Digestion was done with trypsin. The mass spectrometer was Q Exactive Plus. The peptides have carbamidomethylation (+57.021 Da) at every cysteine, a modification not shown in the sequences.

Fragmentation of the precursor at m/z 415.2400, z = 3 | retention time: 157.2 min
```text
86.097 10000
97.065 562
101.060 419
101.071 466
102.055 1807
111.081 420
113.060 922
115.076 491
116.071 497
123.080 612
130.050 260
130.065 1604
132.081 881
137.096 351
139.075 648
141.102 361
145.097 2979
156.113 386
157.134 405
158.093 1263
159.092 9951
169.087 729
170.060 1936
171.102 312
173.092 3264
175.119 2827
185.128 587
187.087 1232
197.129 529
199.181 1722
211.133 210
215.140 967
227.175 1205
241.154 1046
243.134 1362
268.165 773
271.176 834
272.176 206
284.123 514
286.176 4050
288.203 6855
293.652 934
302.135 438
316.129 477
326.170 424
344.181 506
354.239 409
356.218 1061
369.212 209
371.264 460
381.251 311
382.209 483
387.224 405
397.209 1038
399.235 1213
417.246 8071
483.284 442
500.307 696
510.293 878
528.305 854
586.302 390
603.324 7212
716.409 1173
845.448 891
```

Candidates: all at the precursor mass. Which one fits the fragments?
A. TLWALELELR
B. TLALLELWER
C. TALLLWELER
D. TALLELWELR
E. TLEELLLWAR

Option D: TALLELWELR. Per candidate, the matched b and y ions number 4 for A, 5 for B, 5 for C, 9 for D and 4 for E.

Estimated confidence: 0.99
Fragment matches: 86.10 [immonium L/I], 102.06 [immonium E], 145.10 [a2], 157.13 [internal AL-CO], 158.09 [y1-NH3], 159.09 [immonium W], 173.09 [b2], 175.12 [y1], 185.13 [internal AL], 199.18 [internal LL-CO], 215.14 [internal LE-CO], 227.18 [internal LL], 243.13 [internal LE], 268.17 [b3-H2O], 271.18 [y2-NH3], 286.18 [b3], 288.20 [y2], 293.65 [y4-NH3++], 316.13 [internal WE], 356.22 [internal LLE], 381.25 [b4-H2O], 399.24 [y3-H2O], 417.25 [y3], 500.31 [a5], 510.29 [b5-H2O], 528.31 [b5], 586.30 [y4-NH3], 603.32 [y4], 716.41 [y5], 845.45 [y6]